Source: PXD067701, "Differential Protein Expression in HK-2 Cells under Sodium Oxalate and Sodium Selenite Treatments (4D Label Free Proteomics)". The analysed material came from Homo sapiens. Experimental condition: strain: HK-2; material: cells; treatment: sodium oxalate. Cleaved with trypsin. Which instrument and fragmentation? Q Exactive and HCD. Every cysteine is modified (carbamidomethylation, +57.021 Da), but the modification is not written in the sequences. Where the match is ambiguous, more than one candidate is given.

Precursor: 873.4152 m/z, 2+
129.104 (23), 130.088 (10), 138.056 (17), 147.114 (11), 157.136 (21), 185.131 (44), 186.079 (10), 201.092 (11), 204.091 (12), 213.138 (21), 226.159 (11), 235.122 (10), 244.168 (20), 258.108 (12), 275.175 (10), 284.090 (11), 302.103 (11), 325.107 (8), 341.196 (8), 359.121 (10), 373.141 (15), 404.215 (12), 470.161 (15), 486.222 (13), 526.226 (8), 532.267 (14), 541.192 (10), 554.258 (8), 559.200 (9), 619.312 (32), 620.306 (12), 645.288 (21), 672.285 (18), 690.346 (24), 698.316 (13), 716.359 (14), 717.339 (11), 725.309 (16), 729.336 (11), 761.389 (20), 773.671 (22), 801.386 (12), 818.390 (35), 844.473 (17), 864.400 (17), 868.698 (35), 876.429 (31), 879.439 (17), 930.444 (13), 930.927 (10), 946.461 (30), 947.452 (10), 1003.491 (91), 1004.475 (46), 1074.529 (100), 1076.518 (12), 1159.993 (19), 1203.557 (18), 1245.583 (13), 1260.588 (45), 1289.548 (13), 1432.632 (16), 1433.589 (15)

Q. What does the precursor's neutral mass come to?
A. Using (m/z − 1.00728) × 2, the mass is 1744.816 Da.

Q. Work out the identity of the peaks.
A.
m/z 147.114: y1 +K
m/z 275.175: y2 +Q
m/z 404.215: y3 +E
m/z 532.267: y4 +Q
m/z 619.312: y5 +S
m/z 690.346: y6 +A
m/z 761.389: y7 +A
m/z 818.390: y8 +G
m/z 946.461: y10 +AG
m/z 1003.491: y11 +G
m/z 1074.529: y12 +A
m/z 1203.557: y13 +E
m/z 1260.588: y14 +G
m/z 1432.632: y16 +GD
m/z 185.131: b2 +LA
m/z 486.222: b5 +EGD
m/z 672.285: b7 +GE
m/z 129.104: y1-H2O
m/z 130.088: y1-NH3
m/z 801.386: y8-NH3
m/z 725.309: b8-H2O
m/z 157.136: a2
m/z 864.400: precursor-H2O++
m/z 258.108: internal-QE
m/z 284.090: internal-EGD-H2O
m/z 302.103: internal-EGD
m/z 359.121: internal-EGDG

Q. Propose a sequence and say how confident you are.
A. LAEGDGEAGAGGAASQEQK, 99%

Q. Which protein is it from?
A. Ras-responsive element-binding protein 1 (RREB1, Q92766), residues 1374 to 1392.